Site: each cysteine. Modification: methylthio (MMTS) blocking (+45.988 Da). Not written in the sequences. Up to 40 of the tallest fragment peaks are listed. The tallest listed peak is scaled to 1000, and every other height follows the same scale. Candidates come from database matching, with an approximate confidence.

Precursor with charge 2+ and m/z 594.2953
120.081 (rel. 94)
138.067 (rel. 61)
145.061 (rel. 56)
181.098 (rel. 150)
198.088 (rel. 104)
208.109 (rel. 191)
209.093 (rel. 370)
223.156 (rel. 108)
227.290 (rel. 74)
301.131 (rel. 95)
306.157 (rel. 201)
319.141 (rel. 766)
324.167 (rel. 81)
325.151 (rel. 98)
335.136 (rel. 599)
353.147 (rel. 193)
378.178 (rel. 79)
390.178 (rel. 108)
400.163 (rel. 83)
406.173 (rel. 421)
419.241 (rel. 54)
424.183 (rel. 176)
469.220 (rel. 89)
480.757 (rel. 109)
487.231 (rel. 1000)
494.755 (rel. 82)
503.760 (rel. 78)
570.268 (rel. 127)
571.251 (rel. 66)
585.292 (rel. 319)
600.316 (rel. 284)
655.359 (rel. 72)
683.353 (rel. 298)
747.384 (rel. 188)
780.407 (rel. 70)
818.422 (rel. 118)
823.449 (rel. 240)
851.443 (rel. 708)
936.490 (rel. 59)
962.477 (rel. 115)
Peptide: QPGSAFLPAHY
Certainty: 99%
PTMs: none
Chemical formula: C56H78N14O15
Calculated monoisotopic mass: 1186.5771 Da
Intensity explained: 71%
Bond coverage: 8 of 10
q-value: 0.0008
Precursor neutral mass: 1186.576 Da
Marked peaks:
immonium F	120.08
int GS	145.06
b2-H2O	208.11
b2-NH3	209.09
y2-H2O	301.13
int PAH	306.16
y2	319.14
b4-NH3	353.15
y3	390.18
int LPAH	419.24
b5-NH3	424.18
y4-H2O	469.22
y4	487.23
b10-H2O(2+)	494.76
b10(2+)	503.76
b6-H2O	570.27
b6-NH3	571.25
parent-H2O(2+)	585.29
y5	600.32
b7-H2O	683.35
y6	747.38
b8-H2O	780.41
y7	818.42
b9-H2O	851.44
y9	962.48

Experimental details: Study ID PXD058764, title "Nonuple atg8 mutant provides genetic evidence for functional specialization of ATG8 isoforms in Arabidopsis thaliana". Taxonomy: Arabidopsis thaliana. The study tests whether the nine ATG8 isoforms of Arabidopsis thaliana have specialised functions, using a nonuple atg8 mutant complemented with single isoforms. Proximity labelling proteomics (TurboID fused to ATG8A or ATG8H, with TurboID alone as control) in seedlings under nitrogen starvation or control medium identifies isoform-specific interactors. Conditions of this sample: strain: Col-0; material: seedlings, 7-day-old; extract: streptavidin pull-down of biotinylated proteins, on-bead trypsin digest. Proteins were subjected to digestion with trypsin. Fragmentation was carried out by HCD, with Orbitrap Exploris 480 as the instrument.